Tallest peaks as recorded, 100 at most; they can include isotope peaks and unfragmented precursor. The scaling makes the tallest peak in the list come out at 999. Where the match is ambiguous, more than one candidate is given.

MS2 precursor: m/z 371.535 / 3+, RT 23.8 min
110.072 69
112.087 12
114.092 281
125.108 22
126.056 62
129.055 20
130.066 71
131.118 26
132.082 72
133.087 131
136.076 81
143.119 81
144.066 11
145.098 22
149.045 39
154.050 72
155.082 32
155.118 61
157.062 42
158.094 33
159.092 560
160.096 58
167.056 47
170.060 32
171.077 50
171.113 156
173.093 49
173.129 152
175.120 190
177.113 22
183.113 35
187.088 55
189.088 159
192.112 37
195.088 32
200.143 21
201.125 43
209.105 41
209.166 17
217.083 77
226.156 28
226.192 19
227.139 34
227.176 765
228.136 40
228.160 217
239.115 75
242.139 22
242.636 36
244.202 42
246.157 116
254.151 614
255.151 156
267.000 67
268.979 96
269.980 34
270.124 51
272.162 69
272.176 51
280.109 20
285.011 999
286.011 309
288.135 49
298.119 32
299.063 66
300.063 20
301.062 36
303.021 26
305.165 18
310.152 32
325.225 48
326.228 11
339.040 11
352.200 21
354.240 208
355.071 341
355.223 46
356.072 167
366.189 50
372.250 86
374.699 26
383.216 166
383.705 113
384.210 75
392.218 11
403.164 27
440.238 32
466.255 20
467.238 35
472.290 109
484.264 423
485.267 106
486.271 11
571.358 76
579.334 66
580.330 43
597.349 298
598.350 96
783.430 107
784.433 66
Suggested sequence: LSEWLTHAR - 0.99
Modified residues: none
Chemical formula: C50H77N15O14
Bond coverage: 7 of 8
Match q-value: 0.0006
Precursor neutral mass: 1111.583 Da
Residues the ladder does not order: L1-S2
Peaks accounted for: 175.120 is y1; 246.157 is y2; 383.216 is y3; 192.112 is y3^2+; 484.264 is y4; 242.636 is y4^2+; 597.349 is y5; 783.430 is y6; 392.218 is y6^2+; 201.125 is b2; 158.094 is y1-NH3; 366.189 is y3-NH3; 466.255 is y4-H2O; 467.238 is y4-NH3; 579.334 is y5-H2O; 383.705 is y6-NH3^2+; 183.113 is b2-H2O; 173.129 is a2; 310.152 is internal THA; 352.200 is internal LTH; 403.164 is internal SEW; 110.072 is imm(H); 112.087 is imm(R-NH3); 159.092 is imm(W); 160.096 is imm(W) isotope; 384.210 is y6-NH3^2+ isotope; 485.267 is y4 isotope; 486.271 is y4 2nd isotope; 598.350 is y5 isotope; 784.433 is y6 isotope

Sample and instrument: The sample was taken from Arabidopsis thaliana. The sample: material: seedlings, 3 days old; strain: Col-0; genotype: wild type (no FLAG tag); extract: anti-FLAG immunoprecipitate; method: in-gel digest, nanoLC-MS/MS Q Exactive. Digestion enzyme: trypsin. Tandem mass spectra were obtained by HCD.